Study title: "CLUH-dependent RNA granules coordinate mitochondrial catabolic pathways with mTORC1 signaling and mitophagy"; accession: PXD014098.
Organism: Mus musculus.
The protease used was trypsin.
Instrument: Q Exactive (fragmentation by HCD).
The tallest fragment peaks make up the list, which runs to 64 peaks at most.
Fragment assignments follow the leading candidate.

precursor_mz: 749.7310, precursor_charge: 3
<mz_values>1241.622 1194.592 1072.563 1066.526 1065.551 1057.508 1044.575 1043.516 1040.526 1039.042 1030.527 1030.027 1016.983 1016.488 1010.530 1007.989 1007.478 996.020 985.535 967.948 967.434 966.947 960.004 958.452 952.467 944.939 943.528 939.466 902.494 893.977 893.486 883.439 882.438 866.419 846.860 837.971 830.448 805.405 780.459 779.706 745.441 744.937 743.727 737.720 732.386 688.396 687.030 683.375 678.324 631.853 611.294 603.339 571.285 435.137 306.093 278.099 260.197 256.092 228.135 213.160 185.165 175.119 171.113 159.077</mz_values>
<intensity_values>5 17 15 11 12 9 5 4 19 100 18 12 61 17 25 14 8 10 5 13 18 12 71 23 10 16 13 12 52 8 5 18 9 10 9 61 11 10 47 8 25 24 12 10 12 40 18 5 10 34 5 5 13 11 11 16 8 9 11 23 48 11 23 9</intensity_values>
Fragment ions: 175.12: y1; 603.34: y10^2; 631.85: y11^2; 688.40: y12^2; 744.94: y13^2; 780.46: y14^2; 837.97: y15^2; 902.49: y16^2; 960.00: y17^2; 1010.53: y18^2; 1039.04: y19^2; 171.11: b2; 228.14: b3; 893.49: y16-H2O^2; 893.98: y16-NH3^2; 1030.03: y19-H2O^2; 1030.53: y19-NH3^2; 743.73: p-H2O^3; 159.08: internal GT; 745.44: y13^2 13C
ID: GLGTDEDAIIGILAYRNTAQR
Reliability: 0.99
Mods: none | Theoretical neutral mass: 2246.1655 Da | Precursor error: +2.5 ppm | From protein: Annexin A4 (Anxa4, P97429) | Precursor neutral mass: 2246.171 Da